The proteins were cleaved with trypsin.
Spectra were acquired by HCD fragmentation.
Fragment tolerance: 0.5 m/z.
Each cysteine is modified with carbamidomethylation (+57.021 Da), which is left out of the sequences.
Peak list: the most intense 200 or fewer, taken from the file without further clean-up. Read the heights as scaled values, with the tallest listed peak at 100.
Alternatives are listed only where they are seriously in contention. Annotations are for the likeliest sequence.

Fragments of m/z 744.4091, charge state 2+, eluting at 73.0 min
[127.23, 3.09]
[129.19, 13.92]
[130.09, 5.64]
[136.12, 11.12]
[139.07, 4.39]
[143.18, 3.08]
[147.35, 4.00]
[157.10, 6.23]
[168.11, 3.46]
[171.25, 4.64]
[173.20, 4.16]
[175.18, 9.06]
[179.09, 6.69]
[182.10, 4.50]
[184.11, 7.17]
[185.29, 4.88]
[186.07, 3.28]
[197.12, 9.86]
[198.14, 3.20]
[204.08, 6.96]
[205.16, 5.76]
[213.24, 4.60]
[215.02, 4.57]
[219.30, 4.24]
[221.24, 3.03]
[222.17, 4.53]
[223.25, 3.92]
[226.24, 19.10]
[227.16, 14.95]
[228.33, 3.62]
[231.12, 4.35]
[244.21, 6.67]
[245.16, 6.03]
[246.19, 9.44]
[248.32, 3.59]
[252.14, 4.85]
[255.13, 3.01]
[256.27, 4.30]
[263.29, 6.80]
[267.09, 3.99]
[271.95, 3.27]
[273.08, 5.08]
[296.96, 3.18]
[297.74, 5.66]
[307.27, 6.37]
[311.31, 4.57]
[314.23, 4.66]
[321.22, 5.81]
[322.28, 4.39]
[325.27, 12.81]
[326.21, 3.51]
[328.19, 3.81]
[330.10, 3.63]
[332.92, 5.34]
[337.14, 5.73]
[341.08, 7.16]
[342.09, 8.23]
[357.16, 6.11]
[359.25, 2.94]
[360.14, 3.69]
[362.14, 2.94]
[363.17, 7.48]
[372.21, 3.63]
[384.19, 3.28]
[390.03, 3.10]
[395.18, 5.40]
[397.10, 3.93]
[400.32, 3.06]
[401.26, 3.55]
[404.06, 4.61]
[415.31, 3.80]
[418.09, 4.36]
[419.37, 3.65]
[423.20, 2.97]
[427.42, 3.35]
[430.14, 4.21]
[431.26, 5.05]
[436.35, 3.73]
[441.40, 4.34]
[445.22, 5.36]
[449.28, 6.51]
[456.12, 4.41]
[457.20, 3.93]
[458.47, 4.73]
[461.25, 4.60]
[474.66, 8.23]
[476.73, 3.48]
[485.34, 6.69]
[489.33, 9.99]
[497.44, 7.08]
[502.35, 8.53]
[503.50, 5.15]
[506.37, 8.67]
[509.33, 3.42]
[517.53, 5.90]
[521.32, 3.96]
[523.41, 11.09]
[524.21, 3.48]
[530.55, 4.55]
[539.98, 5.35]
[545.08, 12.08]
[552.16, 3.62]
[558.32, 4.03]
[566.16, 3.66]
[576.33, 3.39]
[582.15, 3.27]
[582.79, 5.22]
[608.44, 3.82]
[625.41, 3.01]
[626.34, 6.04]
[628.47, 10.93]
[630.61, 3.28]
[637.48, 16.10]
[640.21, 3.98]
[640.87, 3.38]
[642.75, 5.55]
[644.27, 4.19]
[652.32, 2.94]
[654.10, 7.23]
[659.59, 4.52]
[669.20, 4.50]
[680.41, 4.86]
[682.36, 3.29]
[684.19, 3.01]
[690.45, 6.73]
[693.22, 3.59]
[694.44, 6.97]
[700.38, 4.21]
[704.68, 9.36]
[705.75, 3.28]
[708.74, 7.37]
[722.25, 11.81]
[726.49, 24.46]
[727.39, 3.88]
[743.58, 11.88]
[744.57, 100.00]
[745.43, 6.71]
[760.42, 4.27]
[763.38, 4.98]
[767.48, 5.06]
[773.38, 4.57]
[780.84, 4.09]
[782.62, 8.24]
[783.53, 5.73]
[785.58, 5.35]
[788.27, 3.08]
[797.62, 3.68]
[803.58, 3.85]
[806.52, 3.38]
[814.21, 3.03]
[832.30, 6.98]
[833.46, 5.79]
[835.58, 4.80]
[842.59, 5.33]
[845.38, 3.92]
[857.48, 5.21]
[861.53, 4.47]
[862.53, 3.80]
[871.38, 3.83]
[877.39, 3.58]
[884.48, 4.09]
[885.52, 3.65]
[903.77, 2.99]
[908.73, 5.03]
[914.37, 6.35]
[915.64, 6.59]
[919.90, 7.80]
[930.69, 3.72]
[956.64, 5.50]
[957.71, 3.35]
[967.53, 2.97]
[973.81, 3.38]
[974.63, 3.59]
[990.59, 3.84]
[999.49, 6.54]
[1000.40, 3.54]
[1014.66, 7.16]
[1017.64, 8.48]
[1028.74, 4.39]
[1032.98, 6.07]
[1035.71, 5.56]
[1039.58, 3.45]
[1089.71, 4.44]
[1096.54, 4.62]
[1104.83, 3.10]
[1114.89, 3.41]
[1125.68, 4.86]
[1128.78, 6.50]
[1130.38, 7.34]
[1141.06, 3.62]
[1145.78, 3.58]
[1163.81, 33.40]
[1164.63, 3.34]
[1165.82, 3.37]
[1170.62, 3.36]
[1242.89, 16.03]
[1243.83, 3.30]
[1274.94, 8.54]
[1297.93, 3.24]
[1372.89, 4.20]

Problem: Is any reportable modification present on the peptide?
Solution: No, there is none to report.

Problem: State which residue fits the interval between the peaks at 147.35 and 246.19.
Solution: gap=98.84; residue=valine (V); residue mass=99.07

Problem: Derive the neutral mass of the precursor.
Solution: The expression (m/z − 1.00728) × 2 evaluates to 1486.804 Da.

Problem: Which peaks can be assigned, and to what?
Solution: 1163.81 y11 | 637.48 y5 or b7 | 1242.89 b12 | 129.19 y1-H2O | 325.27 b3 | 136.12 immonium Y | 523.41 b5 | 197.12 b2 | 246.19 y2 | 506.37 b5-NH3 | 474.66 y9-H2O++ or y4 | 1014.66 b10 | 307.27 b3-H2O | 908.73 y8 | 147.35 y1 | 524.21 b5 M+1 | 1164.63 y11 M+1 | 1243.83 b12 M+1

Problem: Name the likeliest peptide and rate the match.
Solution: VPQPTGGLTYLDVK
P(correct): 99%